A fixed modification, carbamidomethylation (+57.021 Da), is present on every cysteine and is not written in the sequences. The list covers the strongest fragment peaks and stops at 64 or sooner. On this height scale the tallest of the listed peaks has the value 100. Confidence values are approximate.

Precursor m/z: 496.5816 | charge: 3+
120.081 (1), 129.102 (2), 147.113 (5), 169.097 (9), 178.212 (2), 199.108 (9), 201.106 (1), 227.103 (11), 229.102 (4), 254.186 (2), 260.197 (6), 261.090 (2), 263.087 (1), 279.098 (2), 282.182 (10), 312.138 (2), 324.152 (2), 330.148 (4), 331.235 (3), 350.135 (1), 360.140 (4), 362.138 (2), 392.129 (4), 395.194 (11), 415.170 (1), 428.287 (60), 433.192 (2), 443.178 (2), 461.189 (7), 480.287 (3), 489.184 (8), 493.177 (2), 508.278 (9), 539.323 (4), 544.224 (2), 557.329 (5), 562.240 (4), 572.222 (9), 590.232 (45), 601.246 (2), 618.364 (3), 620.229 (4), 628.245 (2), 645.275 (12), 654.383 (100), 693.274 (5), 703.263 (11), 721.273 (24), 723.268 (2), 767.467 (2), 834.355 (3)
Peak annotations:
* 129.102 = y1-18
* 147.113 = y1
* 169.097 = int. PA
* 199.108 = b2
* 201.106 = int. PM-28
* 227.103 = int. PE
* 229.102 = int. PM
* 260.197 = y2
* 261.090 = int. ME
* 263.087 = int. MM
* 282.182 = int. PAI
* 312.138 = b3-18
* 330.148 = b3
* 331.235 = y3
* 360.140 = int. PMM
* 392.129 = int. MME
* 395.194 = int. PEPA
* 428.287 = y4
* 433.192 = a4
* 443.178 = b4-18
* 461.189 = b4
* 489.184 = int. PMME
* 508.278 = int. PEPAI
* 539.323 = y5-18
* 557.329 = y5
* 562.240 = a5
* 572.222 = b5-18
* 590.232 = b5
* 620.229 = int. PMMEM
* 654.383 = y6
* 693.274 = a6
* 703.263 = b6-18
* 721.273 = b6
* 767.467 = y7
* 834.355 = b7
Sequence: TPMMEMLPEPAIK - confident
Modified residues: none | Theoretical neutral mass: 1486.7234 Da | Error: -0.3 ppm | Intensity explained: 91% | Source protein: 3-hydroxyacyl-CoA dehydrogenase type-2 (LOC113494026, A0A7E5VID2) | Species: Trichoplusia ni | Observed mass: 1486.723 Da | Residues whose order the peaks leave open: T1-P2

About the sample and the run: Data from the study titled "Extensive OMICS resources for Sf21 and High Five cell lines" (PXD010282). The study's record names Spodoptera frugiperda and Trichoplusia ni. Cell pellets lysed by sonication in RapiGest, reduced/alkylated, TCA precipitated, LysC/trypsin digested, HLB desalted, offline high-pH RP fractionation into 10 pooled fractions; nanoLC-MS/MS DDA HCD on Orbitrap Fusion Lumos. Conditions of this sample: strain: High Five; material: cells; extract: tryptic peptides, high pH reversed-phase prefractionated; method: MaxQuant Andromeda peak list, HCD FTMS. The sample was digested using trypsin. Multiply charged fragments may be listed at their singly charged m/z, since the data were charge-deconvoluted.